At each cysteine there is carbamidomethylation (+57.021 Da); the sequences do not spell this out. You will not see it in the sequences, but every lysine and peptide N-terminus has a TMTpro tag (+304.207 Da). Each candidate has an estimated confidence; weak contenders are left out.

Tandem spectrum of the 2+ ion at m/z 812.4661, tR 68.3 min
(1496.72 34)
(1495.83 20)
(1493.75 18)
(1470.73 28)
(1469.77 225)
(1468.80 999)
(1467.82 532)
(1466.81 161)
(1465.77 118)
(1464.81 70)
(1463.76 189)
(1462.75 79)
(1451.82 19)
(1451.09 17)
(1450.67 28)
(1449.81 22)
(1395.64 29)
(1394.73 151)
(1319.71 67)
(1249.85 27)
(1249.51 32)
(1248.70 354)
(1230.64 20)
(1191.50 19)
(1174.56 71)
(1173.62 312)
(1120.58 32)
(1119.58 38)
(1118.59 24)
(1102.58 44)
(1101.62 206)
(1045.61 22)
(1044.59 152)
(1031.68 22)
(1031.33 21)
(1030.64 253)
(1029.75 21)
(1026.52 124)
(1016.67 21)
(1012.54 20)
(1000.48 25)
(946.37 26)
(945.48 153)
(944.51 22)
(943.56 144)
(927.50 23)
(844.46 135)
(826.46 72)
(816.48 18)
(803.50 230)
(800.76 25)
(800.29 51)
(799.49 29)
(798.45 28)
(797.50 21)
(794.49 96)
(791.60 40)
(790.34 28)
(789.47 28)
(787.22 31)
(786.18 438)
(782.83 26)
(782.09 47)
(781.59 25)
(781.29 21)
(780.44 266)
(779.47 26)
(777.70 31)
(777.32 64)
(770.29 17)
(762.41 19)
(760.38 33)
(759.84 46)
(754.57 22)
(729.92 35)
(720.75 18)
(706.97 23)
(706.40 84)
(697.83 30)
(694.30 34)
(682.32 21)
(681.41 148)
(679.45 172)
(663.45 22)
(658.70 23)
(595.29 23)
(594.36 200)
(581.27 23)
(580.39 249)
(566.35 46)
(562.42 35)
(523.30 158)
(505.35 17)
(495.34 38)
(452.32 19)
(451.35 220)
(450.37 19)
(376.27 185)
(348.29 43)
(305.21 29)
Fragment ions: 451.35 is y1 +K; 580.39 is y2 +E; 679.45 is y3 +V; 780.44 is y4 +T; 943.56 is y5 +Y; 1030.64 is y6 +S; 1101.62 is y7 +A; 1248.70 is y8 +F; 376.27 is b1 +A; 523.30 is b2 +F; 594.36 is b3 +A; 681.41 is b4 +S; 844.46 is b5 +Y; 945.48 is b6 +T; 1044.59 is b7 +V; 1173.62 is b8 +E; 562.42 is y2-H2O; 1012.54 is y6-H2O; 1230.64 is y8-H2O; 505.35 is b2-H2O; 663.45 is b4-H2O; 826.46 is b5-H2O; 927.50 is b6-H2O; 1026.52 is b7-H2O; 348.29 is a1; 495.34 is a2; 566.35 is a3; 803.50 is p-H2O 2+; 452.32 is y1 isotope; 581.27 is y2 isotope; 595.29 is b3 isotope; 682.32 is b4 isotope; 781.29 is y4 isotope; 944.51 is y5 isotope; 946.37 is b6 isotope; 1045.61 is b7 isotope; 1102.58 is y7 isotope; 1174.56 is b8 isotope; 1249.51 is y8 isotope
Rank 1: AFASYTVEK
Reliability: 99%
Not ruled out: -
PTMs: only the fixed ones
Calculated monoisotopic mass: 1622.9165 Da
Precursor mass error: +0.7 ppm
Taxon: Streptomyces formicae
Precursor neutral mass: 1622.918 Da
Stretches of unproven order: none

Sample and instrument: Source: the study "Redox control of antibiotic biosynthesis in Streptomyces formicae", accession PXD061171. Sample organism: Streptomyces formicae. The proteins had been digested by trypsin. Acquired on Orbitrap Eclipse with CID. MS2 resolution: low (0.5 m/z tolerance).